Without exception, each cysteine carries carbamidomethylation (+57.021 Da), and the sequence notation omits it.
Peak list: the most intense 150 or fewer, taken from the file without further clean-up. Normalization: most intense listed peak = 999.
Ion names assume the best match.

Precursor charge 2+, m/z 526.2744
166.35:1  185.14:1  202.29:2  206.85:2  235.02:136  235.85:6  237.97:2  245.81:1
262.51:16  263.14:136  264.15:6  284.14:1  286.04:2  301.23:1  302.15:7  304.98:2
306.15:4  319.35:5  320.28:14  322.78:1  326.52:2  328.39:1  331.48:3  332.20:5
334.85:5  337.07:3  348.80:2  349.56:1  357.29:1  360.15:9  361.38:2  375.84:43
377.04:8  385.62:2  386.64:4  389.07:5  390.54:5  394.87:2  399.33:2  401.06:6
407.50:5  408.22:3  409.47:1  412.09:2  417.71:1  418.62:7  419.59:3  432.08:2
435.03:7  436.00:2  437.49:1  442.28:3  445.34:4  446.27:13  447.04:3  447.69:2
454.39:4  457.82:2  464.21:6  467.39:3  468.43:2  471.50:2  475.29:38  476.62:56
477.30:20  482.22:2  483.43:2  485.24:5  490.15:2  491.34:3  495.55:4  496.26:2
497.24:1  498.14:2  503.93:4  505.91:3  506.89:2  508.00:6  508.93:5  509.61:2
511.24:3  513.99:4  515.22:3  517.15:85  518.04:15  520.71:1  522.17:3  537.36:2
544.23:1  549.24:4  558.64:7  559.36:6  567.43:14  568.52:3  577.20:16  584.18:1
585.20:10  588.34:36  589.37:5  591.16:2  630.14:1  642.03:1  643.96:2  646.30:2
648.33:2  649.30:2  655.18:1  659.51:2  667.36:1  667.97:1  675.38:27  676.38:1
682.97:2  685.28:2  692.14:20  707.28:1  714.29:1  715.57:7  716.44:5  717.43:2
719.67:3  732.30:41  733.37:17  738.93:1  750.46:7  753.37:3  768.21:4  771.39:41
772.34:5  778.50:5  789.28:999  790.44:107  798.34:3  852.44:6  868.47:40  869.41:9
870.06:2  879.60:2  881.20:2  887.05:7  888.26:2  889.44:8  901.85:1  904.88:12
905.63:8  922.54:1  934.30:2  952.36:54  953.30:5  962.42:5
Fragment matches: 475.29: y(4), 588.34: y(5) +L, 675.38: y(6) +S, 732.30: y(7) +G, 789.28: y(8) +G, 952.36: y(9) +Y, 476.62: y(9)++, 263.14: b(2) +VY, 771.39: y(8)-H2O, 235.02: a(2), 517.15: parent-H2O++, 589.37: y(5) M+1, 676.38: y(6) M+1, 733.37: y(7) M+1, 772.34: y(8)-H2O M+1, 790.44: y(8) M+1, 953.30: y(9) M+1
Interpretation: VYGGSLDNVK
Confidence: confident, 99%
Elemental formula: C46H74N12O16
Monoisotopic mass: 1050.5346 Da
Precursor mass error: -0.3 ppm
Bonds covered: 6 of 9
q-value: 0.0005
Protein's organism: Oryza sativa
Residues the ladder does not order: D7-K10

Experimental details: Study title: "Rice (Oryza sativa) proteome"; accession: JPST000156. The sample was sourced from Oryza sativa. Experimental condition: material: undifferentiated cultured cells; extract: tryptic digest; fraction: SCX fraction 2. The proteins had been digested by trypsin. MS instrument: LTQ Orbitrap. Fragments were measured at unit resolution, so match them within 0.5 m/z.